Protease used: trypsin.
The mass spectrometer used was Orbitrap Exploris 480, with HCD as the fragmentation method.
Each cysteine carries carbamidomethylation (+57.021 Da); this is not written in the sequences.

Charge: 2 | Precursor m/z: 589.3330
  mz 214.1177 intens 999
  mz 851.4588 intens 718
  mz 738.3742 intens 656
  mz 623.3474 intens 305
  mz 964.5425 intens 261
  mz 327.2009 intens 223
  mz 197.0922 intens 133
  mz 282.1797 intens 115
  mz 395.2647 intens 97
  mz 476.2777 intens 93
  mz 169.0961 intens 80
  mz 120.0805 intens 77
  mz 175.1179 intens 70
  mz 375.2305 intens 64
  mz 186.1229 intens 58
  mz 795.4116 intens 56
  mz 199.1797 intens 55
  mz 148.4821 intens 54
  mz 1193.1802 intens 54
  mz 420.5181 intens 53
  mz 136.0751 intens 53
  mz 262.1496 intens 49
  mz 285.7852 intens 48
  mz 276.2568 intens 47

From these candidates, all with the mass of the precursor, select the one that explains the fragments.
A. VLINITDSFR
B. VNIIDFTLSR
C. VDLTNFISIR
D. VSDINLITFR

VNIIDFTLSR, candidate B. Count of matched b and y ions: 2 for A, 10 for B, 2 for C and 1 for D.

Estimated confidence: firm
Peaks accounted for: F immonium 120.0805 | y1+ 175.1179 | a2+ 186.1229 | b2-NH3+ 197.0922 | b2+ 214.1177 | y2+ 262.1496 | b3+ 327.2009 | y3+ 375.2305 | y4+ 476.2777 | y5+ 623.3474 | y6+ 738.3742 | y7+ 851.4588 | y8+ 964.5425